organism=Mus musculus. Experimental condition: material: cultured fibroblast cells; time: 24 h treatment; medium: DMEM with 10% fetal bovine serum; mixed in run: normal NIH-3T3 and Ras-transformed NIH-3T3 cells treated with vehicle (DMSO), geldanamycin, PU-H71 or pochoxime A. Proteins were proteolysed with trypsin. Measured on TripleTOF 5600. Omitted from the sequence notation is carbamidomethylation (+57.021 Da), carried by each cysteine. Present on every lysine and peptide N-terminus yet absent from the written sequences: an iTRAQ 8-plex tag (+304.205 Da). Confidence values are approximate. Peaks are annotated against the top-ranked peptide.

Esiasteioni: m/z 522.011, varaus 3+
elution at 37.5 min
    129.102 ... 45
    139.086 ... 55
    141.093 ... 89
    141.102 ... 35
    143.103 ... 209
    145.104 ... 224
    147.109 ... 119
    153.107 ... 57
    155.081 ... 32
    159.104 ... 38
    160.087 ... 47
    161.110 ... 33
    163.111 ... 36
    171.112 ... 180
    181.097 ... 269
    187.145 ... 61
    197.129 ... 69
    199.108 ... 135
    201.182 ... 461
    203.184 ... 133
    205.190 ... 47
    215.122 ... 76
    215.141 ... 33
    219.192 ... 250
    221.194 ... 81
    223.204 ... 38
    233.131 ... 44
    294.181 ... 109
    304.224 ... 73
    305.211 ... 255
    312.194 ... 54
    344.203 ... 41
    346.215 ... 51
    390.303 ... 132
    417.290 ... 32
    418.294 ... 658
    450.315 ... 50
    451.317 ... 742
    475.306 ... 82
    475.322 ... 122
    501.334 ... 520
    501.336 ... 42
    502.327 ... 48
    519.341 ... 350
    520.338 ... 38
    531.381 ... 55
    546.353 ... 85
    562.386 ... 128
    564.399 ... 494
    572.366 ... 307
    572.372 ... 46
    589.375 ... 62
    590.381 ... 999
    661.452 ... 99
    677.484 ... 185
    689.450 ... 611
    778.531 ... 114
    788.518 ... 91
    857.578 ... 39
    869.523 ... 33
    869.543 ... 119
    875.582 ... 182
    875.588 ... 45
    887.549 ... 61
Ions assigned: y1 +K (451.317), y2 +L (564.399), y3 +L (677.484), y4 +T (778.531), y5 +P (875.588), b1 +I (418.294), b2 +T (519.341), b3 +A (590.381), b4 +V (689.450), b6 +PT (887.549), y5-H2O (857.578), b2-H2O (501.334), b3-H2O (572.372), b6-H2O (869.543), a1 (390.303), a3 (562.386), a4 (661.452), AV internal (171.112), PT-H2O internal (181.097), VP internal (197.129), PT internal (199.108), PTL-H2O internal (294.181), PTL internal (312.194), whole tag (305.211)
First choice: ITAVPTLLK (secure)
Molecular formula: C59[13C]14H130N16[15N]2O18
Calculated monoisotopic mass: 1563.0221 Da
Taxon: Mus musculus
Observed mass: 1563.011 Da